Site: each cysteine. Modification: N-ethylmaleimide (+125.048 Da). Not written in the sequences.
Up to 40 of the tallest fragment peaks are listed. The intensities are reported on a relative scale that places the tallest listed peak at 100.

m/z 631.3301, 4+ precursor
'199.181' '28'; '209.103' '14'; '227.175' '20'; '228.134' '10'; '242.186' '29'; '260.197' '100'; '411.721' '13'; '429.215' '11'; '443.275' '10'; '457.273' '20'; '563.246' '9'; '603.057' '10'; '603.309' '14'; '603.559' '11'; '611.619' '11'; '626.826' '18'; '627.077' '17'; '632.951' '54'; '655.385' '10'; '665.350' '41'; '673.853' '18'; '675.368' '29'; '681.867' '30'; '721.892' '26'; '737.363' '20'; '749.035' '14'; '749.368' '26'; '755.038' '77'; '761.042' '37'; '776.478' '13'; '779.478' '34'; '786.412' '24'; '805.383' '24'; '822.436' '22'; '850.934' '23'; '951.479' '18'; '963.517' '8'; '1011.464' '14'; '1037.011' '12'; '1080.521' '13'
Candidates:
  LKAHGIGVHSAEEIEEFGKDDLK | 99%
PTMs: none
Formula: C111H176N30O37
Calculated monoisotopic mass: 2521.2813 Da
Bonds covered: 12 of 22
Order taken from the database: G5-V8, S10-E13, G18-D21, L22-K23
Peak identities:
'199.181' '28' unknown; '209.103' '14' AH internal; '227.175' '20' unknown; '228.134' '10' GIG internal; '242.186' '29' b2; '260.197' '100' y2; '411.721' '13' y7^2; '429.215' '11' unknown; '443.275' '10' unknown; '457.273' '20' b9^2; '563.246' '9' unknown; '603.057' '10' y22^4; '603.309' '14' y22^4+i; '603.559' '11' y22^4+2i; '611.619' '11' unknown; '626.826' '18' parent-H2O^4; '627.077' '17' parent-NH3^4; '632.951' '54' unknown; '655.385' '10' unknown; '665.350' '41' b13^2; '673.853' '18' unknown; '675.368' '29' y6; '681.867' '30' unknown; '721.892' '26' b14^2; '737.363' '20' y20^3; '749.035' '14' unknown; '749.368' '26' unknown; '755.038' '77' b21^3; '761.042' '37' y21^3; '776.478' '13' b8; '779.478' '34' unknown; '786.412' '24' b15^2; '805.383' '24' y14^2; '822.436' '22' y7; '850.934' '23' b16^2; '951.479' '18' y8; '963.517' '8' unknown; '1011.464' '14' unknown; '1037.011' '12' y19^2; '1080.521' '13' y9

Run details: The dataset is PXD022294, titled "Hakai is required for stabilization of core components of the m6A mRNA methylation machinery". Material from Drosophila melanogaster was analysed. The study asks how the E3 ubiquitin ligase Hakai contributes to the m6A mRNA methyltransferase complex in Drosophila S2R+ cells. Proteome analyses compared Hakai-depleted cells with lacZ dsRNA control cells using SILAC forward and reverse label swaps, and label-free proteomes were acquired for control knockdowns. The sample: strain: S2R+; material: cells; silac mix: Hakai knockdown (heavy) vs lacZ control knockdown (light), forward. Digestion of the proteins employed trypsin. Setup: Q Exactive Plus, HCD.